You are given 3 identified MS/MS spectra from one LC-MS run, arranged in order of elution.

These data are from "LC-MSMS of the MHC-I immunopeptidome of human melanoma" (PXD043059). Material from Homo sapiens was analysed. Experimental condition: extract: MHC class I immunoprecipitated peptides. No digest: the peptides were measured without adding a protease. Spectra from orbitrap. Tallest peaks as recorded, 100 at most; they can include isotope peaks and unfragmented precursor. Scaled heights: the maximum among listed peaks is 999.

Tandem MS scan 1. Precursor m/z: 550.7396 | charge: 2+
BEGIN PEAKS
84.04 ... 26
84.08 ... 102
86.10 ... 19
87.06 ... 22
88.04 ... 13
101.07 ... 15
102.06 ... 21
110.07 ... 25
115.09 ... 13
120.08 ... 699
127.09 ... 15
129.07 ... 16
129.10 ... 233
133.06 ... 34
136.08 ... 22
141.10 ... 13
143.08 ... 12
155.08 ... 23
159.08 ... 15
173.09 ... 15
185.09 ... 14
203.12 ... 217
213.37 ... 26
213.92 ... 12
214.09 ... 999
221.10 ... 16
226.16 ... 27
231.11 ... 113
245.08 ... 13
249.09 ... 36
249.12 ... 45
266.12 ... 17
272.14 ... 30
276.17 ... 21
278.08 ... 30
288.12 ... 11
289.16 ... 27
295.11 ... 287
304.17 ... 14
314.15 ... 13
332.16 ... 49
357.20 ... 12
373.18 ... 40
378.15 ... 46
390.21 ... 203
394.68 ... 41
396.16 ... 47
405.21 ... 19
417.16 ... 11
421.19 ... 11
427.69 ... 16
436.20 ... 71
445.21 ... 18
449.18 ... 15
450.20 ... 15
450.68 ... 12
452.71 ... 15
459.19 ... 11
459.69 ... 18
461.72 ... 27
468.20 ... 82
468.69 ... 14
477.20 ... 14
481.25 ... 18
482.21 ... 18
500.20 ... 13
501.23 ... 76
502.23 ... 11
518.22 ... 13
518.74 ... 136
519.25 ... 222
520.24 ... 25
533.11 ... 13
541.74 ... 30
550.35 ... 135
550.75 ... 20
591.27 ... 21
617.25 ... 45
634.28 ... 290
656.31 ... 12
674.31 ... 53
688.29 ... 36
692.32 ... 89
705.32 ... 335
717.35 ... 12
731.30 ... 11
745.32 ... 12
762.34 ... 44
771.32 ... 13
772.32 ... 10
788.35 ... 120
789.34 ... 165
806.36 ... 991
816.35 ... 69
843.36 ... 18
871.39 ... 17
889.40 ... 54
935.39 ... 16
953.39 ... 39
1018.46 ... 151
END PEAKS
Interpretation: FM[Oxidation]TADETRN
Reliability: near certain
Precursor mass error: +3.8 ppm
Intensity explained: 59%
Protein: CD44 antigen (CD44, P16070)
Residues: 724-732
Fragment annotation: y7 at 806.36 | immonium F at 120.08 | y6 at 705.32 | y5 at 634.28 | b2 at 295.11 | y4 at 519.25 | y3 at 390.21 | y7-NH3 at 789.34 | precursor-CH4SO++ at 518.74 | y7-H2O at 788.35 | b2-CH4SO at 231.11 | y8-H2O++ at 468.20 | y8-CH4SO at 889.40 | b3-CH4SO at 332.16 | b3 at 396.16 | b3-H2O at 378.15 | y5-NH3 at 617.25 | y7-H2O++ at 394.68 | y3-NH3 at 373.18 | y8 at 953.39 | y6-NH3 at 688.29 | int. M[Oxidation]T at 249.09 | y1 at 133.06 | precursor-H2O++ at 541.74 | y2-NH3 at 272.14 | y2 at 289.16 | int. TA-H2O at 155.08 | immonium N at 87.06 | immonium E at 102.06 | y8-CH4SO++ at 445.21 | y8-H2O at 935.39 | int. M[Oxidation]T-CO at 221.10 | b4-H2O at 449.18 | int. TA at 173.09 | y8++ at 477.20 | y8-NH3++ at 468.69 | int. DE at 245.08 | immonium D at 88.04 | int. DETR at 502.23

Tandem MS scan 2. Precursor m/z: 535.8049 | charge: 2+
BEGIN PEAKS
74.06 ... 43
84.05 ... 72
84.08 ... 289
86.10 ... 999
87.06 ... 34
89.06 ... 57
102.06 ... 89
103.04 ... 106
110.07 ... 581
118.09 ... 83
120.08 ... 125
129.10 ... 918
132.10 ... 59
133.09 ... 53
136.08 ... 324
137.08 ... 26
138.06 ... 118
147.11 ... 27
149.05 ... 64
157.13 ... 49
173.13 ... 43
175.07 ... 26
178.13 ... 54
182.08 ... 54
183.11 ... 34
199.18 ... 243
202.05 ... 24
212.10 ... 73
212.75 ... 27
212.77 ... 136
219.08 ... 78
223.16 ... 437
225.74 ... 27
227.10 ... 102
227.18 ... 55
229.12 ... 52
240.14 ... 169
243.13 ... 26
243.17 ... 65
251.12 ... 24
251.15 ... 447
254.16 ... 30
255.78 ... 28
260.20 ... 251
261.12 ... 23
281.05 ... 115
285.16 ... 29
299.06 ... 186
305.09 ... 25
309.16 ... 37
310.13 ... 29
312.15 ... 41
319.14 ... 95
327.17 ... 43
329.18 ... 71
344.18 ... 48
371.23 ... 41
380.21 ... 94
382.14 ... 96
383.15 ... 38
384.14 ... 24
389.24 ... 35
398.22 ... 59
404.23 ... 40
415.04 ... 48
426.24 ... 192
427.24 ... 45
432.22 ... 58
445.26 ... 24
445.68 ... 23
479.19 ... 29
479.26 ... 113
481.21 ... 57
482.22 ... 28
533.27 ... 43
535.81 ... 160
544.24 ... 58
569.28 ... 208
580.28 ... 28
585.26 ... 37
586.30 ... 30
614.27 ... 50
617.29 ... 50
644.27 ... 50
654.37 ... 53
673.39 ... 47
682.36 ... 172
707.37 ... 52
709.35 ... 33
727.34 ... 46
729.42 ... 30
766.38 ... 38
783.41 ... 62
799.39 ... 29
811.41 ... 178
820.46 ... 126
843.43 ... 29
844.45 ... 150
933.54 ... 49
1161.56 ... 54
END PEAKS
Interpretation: HLFGNLEKL
Reliability: near certain
Precursor mass error: +3.0 ppm
Intensity explained: 46%
Protein: Puratrophin-1 (PLEKHG4, Q58EX7)
Residues: 777-785
Fragment annotation: immonium L/I at 86.10 | immonium H at 110.07 | b2 at 251.15 | a2 at 223.16 | immonium K-NH3 at 84.08 | y2 at 260.20 | b5 at 569.28 | b7 at 811.41 | b6 at 682.36 | y7 at 820.46 | immonium F at 120.08 | int. FGN at 319.14 | b3-H2O at 380.21 | immonium E at 102.06 | immonium E-H2O at 84.05 | y2-NH3 at 243.17 | a7 at 783.41 | y1 at 132.10 | b3 at 398.22 | int. LFGN at 432.22 | a6 at 654.37 | y8 at 933.54 | y6 at 673.39 | y3-H2O at 371.23 | y3 at 389.24 | immonium N at 87.06 | int. GNL at 285.16

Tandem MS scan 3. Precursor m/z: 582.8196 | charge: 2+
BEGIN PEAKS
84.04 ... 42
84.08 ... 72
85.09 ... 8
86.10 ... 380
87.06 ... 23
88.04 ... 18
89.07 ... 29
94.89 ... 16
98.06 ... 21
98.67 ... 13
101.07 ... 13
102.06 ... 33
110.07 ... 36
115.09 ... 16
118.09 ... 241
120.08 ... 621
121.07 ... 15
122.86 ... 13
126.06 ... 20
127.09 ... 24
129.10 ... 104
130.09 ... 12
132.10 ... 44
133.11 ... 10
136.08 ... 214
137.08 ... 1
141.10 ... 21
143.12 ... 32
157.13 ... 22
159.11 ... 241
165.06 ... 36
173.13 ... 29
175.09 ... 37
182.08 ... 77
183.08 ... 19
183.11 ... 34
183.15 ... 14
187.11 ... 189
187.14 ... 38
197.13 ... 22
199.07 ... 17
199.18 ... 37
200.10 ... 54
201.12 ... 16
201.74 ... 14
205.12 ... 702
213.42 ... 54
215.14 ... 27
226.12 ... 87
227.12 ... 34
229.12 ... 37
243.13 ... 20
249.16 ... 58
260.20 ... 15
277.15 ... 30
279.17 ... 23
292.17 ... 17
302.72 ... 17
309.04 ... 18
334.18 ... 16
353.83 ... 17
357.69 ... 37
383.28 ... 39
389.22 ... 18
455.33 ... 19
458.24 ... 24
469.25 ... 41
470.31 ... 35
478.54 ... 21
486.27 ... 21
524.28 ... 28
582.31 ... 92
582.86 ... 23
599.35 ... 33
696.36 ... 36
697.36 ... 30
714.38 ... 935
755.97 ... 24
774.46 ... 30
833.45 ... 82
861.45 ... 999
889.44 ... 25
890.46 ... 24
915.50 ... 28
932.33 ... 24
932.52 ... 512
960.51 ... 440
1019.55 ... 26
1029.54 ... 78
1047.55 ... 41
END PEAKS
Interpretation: RLLSEDFVSV
Reliability: near certain
Precursor mass error: +5.2 ppm
Intensity explained: 72%
Protein: Spermatogenesis-associated protein 20 (SPATA20, Q8TB22)
Residues: 128-137
Fragment annotation: b7 at 861.45 | b6 at 714.38 | y2 at 205.12 | immonium F at 120.08 | a8 at 932.52 | b8 at 960.51 | immonium L/I at 86.10 | y1 at 118.09 | y2-H2O at 187.11 | a7 at 833.45 | b9-H2O at 1029.54 | immonium E-H2O at 84.04 | b9 at 1047.55 | b3 at 383.28 | b6++ at 357.69 | b6-H2O at 696.36 | b4 at 470.31 | int. LS-H2O at 183.11 | immonium E at 102.06 | b5 at 599.35 | b6-NH3 at 697.36 | int. LS-CO at 173.13 | b9++ at 524.28 | a9 at 1019.55 | immonium D at 88.04 | int. LS at 201.12 | int. FVS at 334.18